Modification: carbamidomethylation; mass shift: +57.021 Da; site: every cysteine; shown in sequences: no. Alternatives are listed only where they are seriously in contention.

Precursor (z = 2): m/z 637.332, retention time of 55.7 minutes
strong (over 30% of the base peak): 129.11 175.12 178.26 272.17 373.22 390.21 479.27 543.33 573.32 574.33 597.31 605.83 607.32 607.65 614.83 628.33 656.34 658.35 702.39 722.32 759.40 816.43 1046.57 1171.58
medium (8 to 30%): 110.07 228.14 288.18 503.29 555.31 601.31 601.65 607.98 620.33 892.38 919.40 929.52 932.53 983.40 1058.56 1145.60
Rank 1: QSELNQAISQR (0.99)
Modifications: none
Molecular formula: C51H88N18O20
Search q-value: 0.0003
Source protein: DNA recombination protein RmuC homolog (RHE_CH00410, Q2KD54)
Taxon: Rhizobium etli
Assigned peaks: 628.33 p-H2O²⁺, 175.12 y1, 390.21 y3, 816.43 y7, 574.33 y5, 702.39 y6, 929.52 y8, 1058.56 y9, 503.29 y4, 1145.60 y10

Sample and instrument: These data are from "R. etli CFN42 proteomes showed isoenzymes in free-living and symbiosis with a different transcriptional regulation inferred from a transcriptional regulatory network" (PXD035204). Organism(s): Rhizobium etli CFN 42. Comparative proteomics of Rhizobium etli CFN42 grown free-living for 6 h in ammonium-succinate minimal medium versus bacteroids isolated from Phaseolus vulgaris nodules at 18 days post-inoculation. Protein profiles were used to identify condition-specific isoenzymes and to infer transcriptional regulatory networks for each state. The sample: strain: CFN42; material: bacteroids from root nodules; setting: symbiosis with Phaseolus vulgaris; time: 18 days post-inoculation. Proteolysis was carried out with trypsin. Instrument and fragmentation method: LTQ, HCD.